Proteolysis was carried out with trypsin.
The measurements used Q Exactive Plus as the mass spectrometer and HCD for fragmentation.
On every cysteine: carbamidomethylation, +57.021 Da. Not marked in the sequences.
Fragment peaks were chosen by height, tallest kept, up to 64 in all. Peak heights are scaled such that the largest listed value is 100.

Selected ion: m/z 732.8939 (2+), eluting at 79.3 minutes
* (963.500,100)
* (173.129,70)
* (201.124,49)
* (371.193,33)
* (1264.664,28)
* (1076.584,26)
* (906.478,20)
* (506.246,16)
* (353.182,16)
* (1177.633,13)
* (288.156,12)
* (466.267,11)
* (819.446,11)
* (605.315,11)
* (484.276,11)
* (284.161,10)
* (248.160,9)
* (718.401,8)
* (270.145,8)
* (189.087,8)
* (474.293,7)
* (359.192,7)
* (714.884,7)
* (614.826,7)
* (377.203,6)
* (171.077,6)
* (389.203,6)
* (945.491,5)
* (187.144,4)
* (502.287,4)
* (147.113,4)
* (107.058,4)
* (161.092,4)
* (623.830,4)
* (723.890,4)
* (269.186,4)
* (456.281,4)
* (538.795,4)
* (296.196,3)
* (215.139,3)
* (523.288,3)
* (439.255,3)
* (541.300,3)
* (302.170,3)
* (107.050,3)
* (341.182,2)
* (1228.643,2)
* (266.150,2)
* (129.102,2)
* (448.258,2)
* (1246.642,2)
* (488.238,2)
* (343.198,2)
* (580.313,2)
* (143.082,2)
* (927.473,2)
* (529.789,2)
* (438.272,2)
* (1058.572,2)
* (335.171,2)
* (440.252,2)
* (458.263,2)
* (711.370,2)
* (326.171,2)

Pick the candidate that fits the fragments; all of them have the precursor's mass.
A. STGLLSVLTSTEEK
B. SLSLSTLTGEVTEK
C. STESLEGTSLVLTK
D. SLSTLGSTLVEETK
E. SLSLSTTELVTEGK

Result: D, SLSTLGSTLVEETK.

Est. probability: 0.99
Peak annotations:
963.500 y9
173.129 a2
201.124 b2
371.193 b4-H2O
1264.664 y12
1076.584 y10
906.478 y8
506.246 y4
1177.633 y11
288.156 b3
819.446 y7
605.315 y5
484.276 b5-H2O
284.161 internal-LST-H2O
248.160 y2
718.401 y6
270.145 b3-H2O
189.087 internal-ST
474.293 a5
359.192 y3-H2O
377.203 y3
171.077 internal-ST-H2O
389.203 b4
945.491 y9-H2O
187.144 internal-TL-CO
502.287 b5
147.113 y1
161.092 internal-ST-CO
623.830 y12-H2O++
723.890 prec-H2O++
538.795 y10++
215.139 internal-TL
541.300 b6-H2O
302.170 internal-LST
129.102 y1-H2O
488.238 y4-H2O
580.313 y11-H2O++
529.789 y10-H2O++
1058.572 y10-H2O